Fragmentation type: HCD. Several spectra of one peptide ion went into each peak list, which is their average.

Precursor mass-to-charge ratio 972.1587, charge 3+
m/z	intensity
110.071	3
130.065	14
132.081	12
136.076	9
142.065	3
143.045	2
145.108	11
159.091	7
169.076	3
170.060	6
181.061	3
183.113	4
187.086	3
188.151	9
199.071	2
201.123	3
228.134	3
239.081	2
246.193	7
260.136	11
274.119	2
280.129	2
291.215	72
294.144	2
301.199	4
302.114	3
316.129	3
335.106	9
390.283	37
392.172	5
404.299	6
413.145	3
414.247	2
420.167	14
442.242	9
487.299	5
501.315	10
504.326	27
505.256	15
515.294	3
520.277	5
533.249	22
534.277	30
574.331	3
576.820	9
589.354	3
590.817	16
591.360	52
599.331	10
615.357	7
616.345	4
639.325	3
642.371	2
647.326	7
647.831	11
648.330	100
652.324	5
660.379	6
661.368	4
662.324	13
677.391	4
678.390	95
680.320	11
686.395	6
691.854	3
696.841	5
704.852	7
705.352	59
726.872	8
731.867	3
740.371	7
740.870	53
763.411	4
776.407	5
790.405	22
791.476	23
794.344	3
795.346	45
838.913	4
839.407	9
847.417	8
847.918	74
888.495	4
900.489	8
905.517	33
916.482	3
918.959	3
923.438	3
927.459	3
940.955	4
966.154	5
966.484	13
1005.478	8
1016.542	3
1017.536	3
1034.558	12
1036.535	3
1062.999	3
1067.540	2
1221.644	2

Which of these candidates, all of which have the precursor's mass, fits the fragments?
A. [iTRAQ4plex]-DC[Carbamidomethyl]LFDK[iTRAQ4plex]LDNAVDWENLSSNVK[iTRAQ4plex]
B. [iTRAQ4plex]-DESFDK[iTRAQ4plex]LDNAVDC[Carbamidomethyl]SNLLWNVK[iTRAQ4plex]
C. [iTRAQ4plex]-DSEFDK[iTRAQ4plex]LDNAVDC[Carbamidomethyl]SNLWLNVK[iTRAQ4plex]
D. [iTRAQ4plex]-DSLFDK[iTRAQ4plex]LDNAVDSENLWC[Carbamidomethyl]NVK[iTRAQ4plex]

A, peptide [iTRAQ4plex]-DC[Carbamidomethyl]LFDK[iTRAQ4plex]LDNAVDWENLSSNVK[iTRAQ4plex]. Series b and y, matched ions: 23 for A, 7 for B, 7 for C and 6 for D.

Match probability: 99%
Marked peaks: cleaved tag = 145.108, immonium W = 159.091, internal LS-H2O = 183.113, internal LS = 201.123, internal NL = 228.134, b1 = 260.136, internal C[Carbamidomethyl]L = 274.119, y1 = 291.215, internal DW = 302.114, internal WE = 316.129, y2 = 390.283, a2 = 392.172, b2 = 420.167, y3-NH3 = 487.299, internal DK[iTRAQ4plex]L = 501.315, y3 = 504.326, a3 = 505.256, b3 = 533.249, b6(2+) = 534.277, y4-NH3 = 574.331, b7(2+) = 590.817, y4 = 591.360, internal K[iTRAQ4plex]LDN = 615.357, internal DK[iTRAQ4plex]LD = 616.345, b8-H2O(2+) = 639.325, b8(2+) = 648.330, a4 = 652.324, y5-H2O = 660.379, y5-NH3 = 661.368, y5 = 678.390, b4 = 680.320, b9-NH3(2+) = 696.841, b9(2+) = 705.352, b10-H2O(2+) = 731.867, b10(2+) = 740.870, b11(2+) = 790.405, y6 = 791.476, b5 = 795.346, b12-H2O(2+) = 838.913, b12-NH3(2+) = 839.407, b12(2+) = 847.918, y7-NH3 = 888.495, y7 = 905.517, b13(2+) = 940.955, p-H2O(3+) = 966.154, p-NH3(3+) = 966.484, b14(2+) = 1005.478, y8-H2O = 1016.542, y8-NH3 = 1017.536, y8 = 1034.558, b6 = 1067.540